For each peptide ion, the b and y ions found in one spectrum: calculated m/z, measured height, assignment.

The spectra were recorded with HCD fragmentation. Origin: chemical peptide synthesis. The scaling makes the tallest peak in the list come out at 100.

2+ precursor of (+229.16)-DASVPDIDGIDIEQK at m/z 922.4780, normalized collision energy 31
602.335(100) = b4, 814.414(53) = b6, 1327.658(44) = b11, 1042.525(38) = b8
1242.621(29) = y11, 275.171(27) = y2, 1099.547(24) = b9, 517.298(23) = y4
802.430(21) = y7, 503.266(13) = b3, 632.325(13) = y5, 927.498(13) = b7
1440.742(12) = b12, 1030.542(11) = y9, 404.214(10) = y3, 345.197(8) = b1
1569.785(8) = b13

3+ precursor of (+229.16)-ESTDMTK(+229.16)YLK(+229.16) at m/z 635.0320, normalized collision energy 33
621.388(100) = y6^2, 662.319(50) = b4, 376.276(39) = y1, 772.942(22) = y9^2
626.336(21) = b7^2, 359.213(20) = b1, 489.360(19) = y2, 652.423(15) = y3
707.868(11) = b8^2, 764.410(11) = b9^2, 505.344(8) = y4^2, 555.868(8) = y5^2
678.902(7) = y7^2, 729.426(7) = y8^2, 446.245(5) = b2, 547.292(3) = b3
793.360(3) = b5, 894.408(2) = b6

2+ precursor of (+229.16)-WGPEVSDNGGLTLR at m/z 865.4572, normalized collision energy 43
730.421(100) = y7, 175.119(80) = y1, 416.250(53) = b1, 699.366(47) = b4
473.271(32) = b2, 1314.665(19) = y13, 288.203(17) = y2, 389.251(14) = y3
1000.494(14) = b7, 616.378(13) = y6, 798.435(13) = b5, 1031.548(12) = y10
1257.643(11) = y12, 932.480(10) = y9, 1228.580(10) = b10, 559.356(9) = y5
845.448(7) = y8, 885.467(5) = b6, 502.335(4) = y4, 1114.537(3) = b8
1160.591(3) = y11

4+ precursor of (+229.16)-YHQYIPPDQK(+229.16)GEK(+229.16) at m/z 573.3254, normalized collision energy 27
678.898(100) = y8^2, 452.934(56) = y8^3, 411.211(43) = b4^2, 467.753(26) = b5^2
329.679(18) = b3^2, 630.372(13) = y7^2, 934.498(10) = b5, 530.292(4) = b2
735.440(4) = y9^2, 821.414(4) = b4, 524.332(3) = y5^2, 581.845(3) = y6^2
376.276(2) = y1, 490.629(2) = y9^3, 516.279(2) = b6^2, 658.351(2) = b3
816.972(2) = y10^2, 420.583(1) = y7^3

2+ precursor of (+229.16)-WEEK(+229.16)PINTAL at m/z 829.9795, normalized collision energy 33
764.432(100) = b9^2, 728.914(82) = b8^2, 678.390(77) = b7^2, 621.368(42) = b6^2
416.250(20) = b1, 545.292(20) = b2, 674.335(18) = b3, 1031.593(15) = b4
985.624(13) = y7, 1243.710(12) = y9, 628.366(10) = y6, 1114.667(10) = y8
564.826(8) = b5^2, 1241.729(4) = b6, 1355.772(3) = b7, 203.139(2) = y2

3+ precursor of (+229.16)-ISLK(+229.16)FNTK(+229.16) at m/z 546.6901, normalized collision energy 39
648.408(100) = y7^2, 343.254(50) = b1, 738.435(38) = y4, 376.276(35) = y1
450.818(32) = b4^2, 591.366(32) = y3, 477.323(27) = y2, 430.286(26) = b2
548.350(24) = y5^2, 581.373(24) = b6^2, 604.892(20) = y6^2, 524.352(15) = b5^2
543.370(14) = b3, 631.897(11) = b7^2, 1095.693(2) = y5

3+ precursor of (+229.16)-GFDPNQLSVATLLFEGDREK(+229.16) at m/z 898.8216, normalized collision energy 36
549.287(100) = b3, 1073.589(49) = y17^2, 331.213(18) = y3^2, 417.238(13) = y5^2
1109.579(13) = y7, 888.441(12) = b6, 1222.663(10) = y8, 1507.832(10) = y11
760.383(9) = b5, 1001.525(9) = b7, 1436.795(9) = y10, 376.276(8) = y1
661.419(8) = y3, 847.470(8) = y13^2, 434.260(7) = b2, 754.420(7) = y11^2
833.468(6) = y5, 1693.932(6) = y13, 962.510(4) = y6, 287.192(3) = b1
1088.557(3) = b8, 1187.626(3) = b9, 1335.747(3) = y9, 611.835(2) = y8^2

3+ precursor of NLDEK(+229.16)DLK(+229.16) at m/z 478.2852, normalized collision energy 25
603.361(100) = y6^2, 376.276(23) = y1, 545.847(19) = y5^2, 228.134(14) = b2
481.326(13) = y4^2, 489.360(8) = y2, 343.161(3) = b3, 415.234(2) = b5^2
472.748(2) = b6^2, 659.903(2) = y7^2, 529.290(1) = b7^2

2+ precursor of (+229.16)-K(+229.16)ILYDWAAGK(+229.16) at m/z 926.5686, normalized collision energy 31
1091.687(100) = b5, 761.451(87) = y5, 587.428(33) = b1, 433.297(30) = y2
1265.709(26) = y9, 504.334(24) = y3, 813.596(23) = b3, 1152.625(23) = y8
376.276(19) = y1, 1348.803(19) = b7, 700.512(18) = b2, 876.478(18) = y6
1039.541(17) = y7, 575.371(16) = y4, 1419.840(15) = b8, 976.660(14) = b4
1277.766(10) = b6, 1476.861(7) = b9, 546.347(4) = b5^2, 674.905(4) = b7^2
639.387(3) = b6^2, 710.424(3) = b8^2

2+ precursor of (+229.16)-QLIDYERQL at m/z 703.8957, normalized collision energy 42
699.424(100) = b4, 358.229(75) = b1, 708.367(60) = y5, 471.313(53) = b2
416.262(24) = y3, 584.397(20) = b3, 862.487(14) = b5, 574.319(13) = b7^2
823.394(13) = y6, 936.479(12) = y7, 991.530(11) = b6, 1049.563(10) = y8
545.304(7) = y4, 132.102(6) = y1, 260.160(4) = y2, 638.348(4) = b8^2

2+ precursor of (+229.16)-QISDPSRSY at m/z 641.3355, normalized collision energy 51
358.229(100) = b1, 609.299(46) = y5, 673.372(34) = b4, 471.313(22) = b2
269.113(19) = y2, 182.081(15) = y1, 558.345(11) = b3, 425.214(6) = y3
512.246(4) = y4

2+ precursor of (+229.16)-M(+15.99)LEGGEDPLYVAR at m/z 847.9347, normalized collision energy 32
718.425(100) = y6, 977.445(18) = b7, 175.119(11) = y1, 1076.537(9) = y10
377.206(5) = b1, 833.452(5) = y7, 1318.664(5) = y12, 619.332(4) = b3
1187.582(4) = b9, 1205.580(4) = y11, 246.156(2) = y2, 345.224(2) = y3

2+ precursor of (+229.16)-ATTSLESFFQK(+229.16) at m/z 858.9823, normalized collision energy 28
301.207(100) = b1, 376.276(100) = y1, 832.461(100) = b6, 885.503(100) = y5